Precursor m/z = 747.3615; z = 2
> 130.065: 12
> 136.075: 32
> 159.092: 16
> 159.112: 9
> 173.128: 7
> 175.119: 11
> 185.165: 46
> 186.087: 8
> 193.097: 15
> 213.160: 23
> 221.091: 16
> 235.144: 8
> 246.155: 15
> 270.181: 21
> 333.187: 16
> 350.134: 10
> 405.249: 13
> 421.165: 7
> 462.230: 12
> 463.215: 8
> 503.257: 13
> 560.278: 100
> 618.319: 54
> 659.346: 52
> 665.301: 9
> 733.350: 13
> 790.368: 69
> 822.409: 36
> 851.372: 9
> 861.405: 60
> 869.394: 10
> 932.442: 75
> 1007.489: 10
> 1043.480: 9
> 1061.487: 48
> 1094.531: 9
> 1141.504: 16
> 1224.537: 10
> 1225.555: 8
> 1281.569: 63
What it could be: {"LVGYEAAGDGVETGR": 0.99}
Modified residues: none | Formula: C63H100N18O24 | Calculated monoisotopic mass: 1492.7158 Da | Precursor error: -4.9 ppm | Matched intensity: 62% | Observed mass: 1492.708 Da | Order not shown by the fragments: L1-V2, G10-V11, T13-G14
Assignments:
y10	932.442
y8	790.368
y13	1281.569
y9	861.405
y6	618.319
y11	1061.487
a2	185.165
Imm-Y	136.075
b2	213.160
b3	270.181
y3	333.187
GY internal	221.091
GY-CO internal	193.097
y7	733.350
y4	462.230
y1	175.119
GYE internal	350.134
y12	1224.537
y11-H2O	1043.480

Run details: Digested with trypsin. Acquired on Q Exactive with HCD.